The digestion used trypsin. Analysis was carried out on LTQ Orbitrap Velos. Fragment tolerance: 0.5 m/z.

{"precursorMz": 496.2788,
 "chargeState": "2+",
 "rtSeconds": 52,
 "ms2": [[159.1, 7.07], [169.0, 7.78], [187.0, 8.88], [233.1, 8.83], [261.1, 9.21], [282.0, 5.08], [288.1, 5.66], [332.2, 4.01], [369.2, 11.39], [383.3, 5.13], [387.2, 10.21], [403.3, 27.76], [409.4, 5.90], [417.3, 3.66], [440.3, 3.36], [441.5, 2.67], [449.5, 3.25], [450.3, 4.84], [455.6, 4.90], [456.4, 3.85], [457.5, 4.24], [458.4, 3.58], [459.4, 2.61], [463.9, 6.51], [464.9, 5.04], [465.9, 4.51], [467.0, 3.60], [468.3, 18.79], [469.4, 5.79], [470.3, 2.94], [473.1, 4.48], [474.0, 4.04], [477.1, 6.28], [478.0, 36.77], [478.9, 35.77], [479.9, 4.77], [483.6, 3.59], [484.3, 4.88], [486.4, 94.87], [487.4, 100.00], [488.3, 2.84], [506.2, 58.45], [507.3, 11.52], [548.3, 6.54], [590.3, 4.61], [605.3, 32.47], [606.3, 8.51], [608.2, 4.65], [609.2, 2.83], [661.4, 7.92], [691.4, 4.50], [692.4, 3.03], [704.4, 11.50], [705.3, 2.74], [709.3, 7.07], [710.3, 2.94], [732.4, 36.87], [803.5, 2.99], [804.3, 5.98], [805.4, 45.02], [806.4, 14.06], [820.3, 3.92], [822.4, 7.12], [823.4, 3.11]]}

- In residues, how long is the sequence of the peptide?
  The peptide is 9 residues long.

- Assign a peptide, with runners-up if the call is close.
  SVTVVPSFR, probability 99%

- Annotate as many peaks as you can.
  - 159.1: a2
- 169.0: b2-H2O
- 187.0: b2
- 288.1: b3
- 369.2: b4-H2O
- 387.2: b4
- 403.3: y7(2+)
- 468.3: b5-H2O
- 469.4: b5-H2O+i
- 486.4: b5
- 487.4: prec-H2O(2+)
- 506.2: y4
- 507.3: y4+i
- 605.3: y5
- 606.3: y5+i
- 704.4: y6
- 705.3: y6+i
- 805.4: y7
- 806.4: y7+i

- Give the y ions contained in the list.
  y4, y5, y6 and y7.

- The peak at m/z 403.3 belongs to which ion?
  You are looking at y7(2+) at m/z 403.3, which corresponds to the last 7 residues (TVVPSFR), charge 2+.

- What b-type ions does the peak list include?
  b2, b3, b4 and b5.